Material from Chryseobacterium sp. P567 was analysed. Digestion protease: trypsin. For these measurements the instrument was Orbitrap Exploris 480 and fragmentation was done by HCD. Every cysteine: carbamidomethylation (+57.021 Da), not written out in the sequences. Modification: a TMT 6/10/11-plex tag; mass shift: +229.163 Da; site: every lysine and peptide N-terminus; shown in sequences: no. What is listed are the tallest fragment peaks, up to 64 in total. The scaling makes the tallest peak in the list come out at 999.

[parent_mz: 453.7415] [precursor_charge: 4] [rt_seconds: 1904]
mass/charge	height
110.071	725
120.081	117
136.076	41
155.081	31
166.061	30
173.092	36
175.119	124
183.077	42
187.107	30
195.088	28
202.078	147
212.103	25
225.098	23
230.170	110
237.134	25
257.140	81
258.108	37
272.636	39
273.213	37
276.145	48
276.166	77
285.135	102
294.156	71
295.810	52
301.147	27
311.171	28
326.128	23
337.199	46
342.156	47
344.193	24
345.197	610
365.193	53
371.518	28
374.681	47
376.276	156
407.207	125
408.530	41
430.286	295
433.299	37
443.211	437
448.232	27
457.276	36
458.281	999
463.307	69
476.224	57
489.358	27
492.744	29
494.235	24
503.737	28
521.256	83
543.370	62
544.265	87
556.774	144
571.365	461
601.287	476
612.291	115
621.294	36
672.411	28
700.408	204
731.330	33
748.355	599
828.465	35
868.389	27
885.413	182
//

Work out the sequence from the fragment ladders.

The precursor's neutral mass is 1810.937 Da, given m/z 453.7415 and charge 4+.

Stepping through the y ions from the C-terminus, beginning from water plus a proton (19.018):
y1 175.119: +156.101 = R
y2 276.166: +101.047 = T
y3 407.207: +131.041 = M
y4 544.265: +137.058 = H
y5 601.287: +57.022 = G
y6 748.355: +147.068 = F
y7 885.413: +137.058 = H
Interval from the last y ion to the full peptide (MH+): 926.53 = a gap (residues unknown)

b series from the N-terminal end, starting value H+ (1.007):
b1 345.197: +344.190 = D with the terminal +229.16
b2 458.281: +113.084 = L/I
b3 571.365: +113.084 = L/I
b4 700.408: +129.043 = E
b(n) 828.465: +128.057 = possibly Q, or A + G (order not shown)

Between the cleavages of b 828.465 and y 885.413, by the precursor mass: 99.07 = V

From these steps alone: DLLE[gap 128.057]VHFGHMTR. L is written for L/I.

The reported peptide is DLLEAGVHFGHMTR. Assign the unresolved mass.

128.057: AG, 128.059 by calculation
The whole peptide comes to 1810.935 Da, against 1810.937 measured.

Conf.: 99%
Fragment ions:
175.119,y1 +R
276.166,y2 +T
407.207,y3 +M
544.265,y4 +H
272.636,y4++
601.287,y5 +G
301.147,y5++
748.355,y6 +F
374.681,y6++
885.413,y7 +H
443.211,y7++
295.810,y7+++
492.744,y8++ +V
521.256,y9++ +G
556.774,y10++ +A
371.518,y10+++
621.294,y11++ +E
345.197,b1 +D
458.281,b2 +L
571.365,b3 +L
700.408,b4 +E
828.465,b6 +AG
731.330,y6-NH3
868.389,y7-NH3
612.291,y11-H2O++
430.286,a2
543.370,a3
672.411,a4
195.088,int. GH
237.134,int. VH
257.140,int. HF-CO
258.108,int. EAG
285.135,int. HF
294.156,int. GVH
326.128,int. GHM
342.156,int. HFG
365.193,int. AGVH
110.071,Imm-H
120.081,Imm-F
230.170,tag ion